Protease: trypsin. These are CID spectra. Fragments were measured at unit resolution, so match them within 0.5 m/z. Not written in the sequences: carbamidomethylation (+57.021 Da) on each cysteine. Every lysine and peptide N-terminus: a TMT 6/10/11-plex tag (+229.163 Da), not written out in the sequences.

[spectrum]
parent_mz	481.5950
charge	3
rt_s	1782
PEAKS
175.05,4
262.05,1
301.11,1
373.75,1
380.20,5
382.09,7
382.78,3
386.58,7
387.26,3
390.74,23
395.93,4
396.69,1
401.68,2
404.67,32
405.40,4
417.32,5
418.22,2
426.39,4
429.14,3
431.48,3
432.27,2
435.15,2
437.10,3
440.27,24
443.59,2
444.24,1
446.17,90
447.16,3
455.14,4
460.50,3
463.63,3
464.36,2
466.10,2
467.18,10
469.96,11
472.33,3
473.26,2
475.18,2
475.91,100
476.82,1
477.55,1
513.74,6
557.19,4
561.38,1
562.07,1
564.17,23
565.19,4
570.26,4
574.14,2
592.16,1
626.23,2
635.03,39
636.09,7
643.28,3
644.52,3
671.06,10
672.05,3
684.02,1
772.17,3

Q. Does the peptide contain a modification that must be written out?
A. None.

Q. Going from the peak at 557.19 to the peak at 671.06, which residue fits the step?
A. Difference 113.87, in line with asparagine (N) (residue mass 114.04).

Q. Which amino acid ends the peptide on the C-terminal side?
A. R (arginine).

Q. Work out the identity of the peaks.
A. 175.05 -> y1; 386.58 -> y6^2; 404.67 -> b5^2; 417.32 -> y3; 418.22 -> y3+i; 429.14 -> b2; 440.27 -> b6^2; 475.91 -> precursor-H2O^3; 513.74 -> b7^2; 557.19 -> b3; 564.17 -> y4; 565.19 -> y4+i; 570.26 -> b8^2; 635.03 -> b9^2 or y5; 671.06 -> b4; 672.05 -> b4+i; 772.17 -> y6

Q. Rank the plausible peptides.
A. AQQNHAFLER 99%

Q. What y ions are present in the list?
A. y1, y3, y4 and y6.

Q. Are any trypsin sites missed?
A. Missed sites: 0.